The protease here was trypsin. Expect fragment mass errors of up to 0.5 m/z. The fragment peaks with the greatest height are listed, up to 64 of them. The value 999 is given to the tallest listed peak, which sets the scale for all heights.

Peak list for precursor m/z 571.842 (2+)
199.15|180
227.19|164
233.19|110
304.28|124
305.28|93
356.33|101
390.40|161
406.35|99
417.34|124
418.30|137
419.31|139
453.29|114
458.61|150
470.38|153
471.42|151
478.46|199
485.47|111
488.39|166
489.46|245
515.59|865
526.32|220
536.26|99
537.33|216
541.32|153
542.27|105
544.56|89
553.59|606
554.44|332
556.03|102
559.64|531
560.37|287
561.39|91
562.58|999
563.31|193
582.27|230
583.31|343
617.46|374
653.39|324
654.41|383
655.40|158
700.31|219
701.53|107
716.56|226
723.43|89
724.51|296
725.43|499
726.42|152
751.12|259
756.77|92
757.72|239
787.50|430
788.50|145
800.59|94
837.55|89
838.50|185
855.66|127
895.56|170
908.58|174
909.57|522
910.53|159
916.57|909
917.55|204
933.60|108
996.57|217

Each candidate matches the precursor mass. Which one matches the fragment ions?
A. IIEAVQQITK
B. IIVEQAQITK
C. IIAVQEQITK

Answer: A
A count of matched b and y ions gives 13 for A, 10 for B and 8 for C.

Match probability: 99%
Peak annotations: y4 = 489.46 | y5 = 617.46 | y6 = 716.56 | y7 = 787.50 | y8 = 916.57 | y9++ = 515.59 | b2 = 227.19 | b3 = 356.33 | b5 = 526.32 | b6 = 654.41 | b8 = 895.56 | b9 = 996.57 | a2 = 199.15 | parent-H2O++ = 562.58 | b6 isotope = 655.40 | y7 isotope = 788.50 | y8 isotope = 917.55